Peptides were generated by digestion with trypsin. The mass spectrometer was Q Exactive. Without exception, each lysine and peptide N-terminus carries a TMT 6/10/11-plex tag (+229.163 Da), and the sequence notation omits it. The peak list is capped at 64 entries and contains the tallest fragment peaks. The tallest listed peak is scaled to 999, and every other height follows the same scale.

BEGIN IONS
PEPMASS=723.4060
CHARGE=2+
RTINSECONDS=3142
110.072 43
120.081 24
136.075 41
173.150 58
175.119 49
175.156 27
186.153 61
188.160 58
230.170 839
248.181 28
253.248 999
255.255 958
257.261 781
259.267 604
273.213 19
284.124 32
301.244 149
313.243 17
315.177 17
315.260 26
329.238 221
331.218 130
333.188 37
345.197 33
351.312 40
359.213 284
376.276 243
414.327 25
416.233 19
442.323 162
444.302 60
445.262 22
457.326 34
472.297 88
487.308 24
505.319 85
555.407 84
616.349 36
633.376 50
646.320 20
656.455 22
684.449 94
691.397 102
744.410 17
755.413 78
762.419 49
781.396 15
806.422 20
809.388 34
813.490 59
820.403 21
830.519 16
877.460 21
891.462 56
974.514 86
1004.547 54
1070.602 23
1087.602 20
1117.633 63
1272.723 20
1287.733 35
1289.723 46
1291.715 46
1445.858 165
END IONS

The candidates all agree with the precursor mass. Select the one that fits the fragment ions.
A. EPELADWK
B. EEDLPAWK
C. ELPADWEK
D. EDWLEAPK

C, ELPADWEK. Tally of matched b and y ions: 3 for A, 3 for B, 10 for C and 3 for D.

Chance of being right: 0.99
Marked peaks: 230.170 intact tag, 331.218 a1, 359.213 b1, 376.276 y1, 444.302 a2, 472.297 b2, 487.308 y2-H2O, 505.319 y2, 691.397 y3, 755.413 b5, 806.422 y4, 877.460 y5, 974.514 y6, 1087.602 y7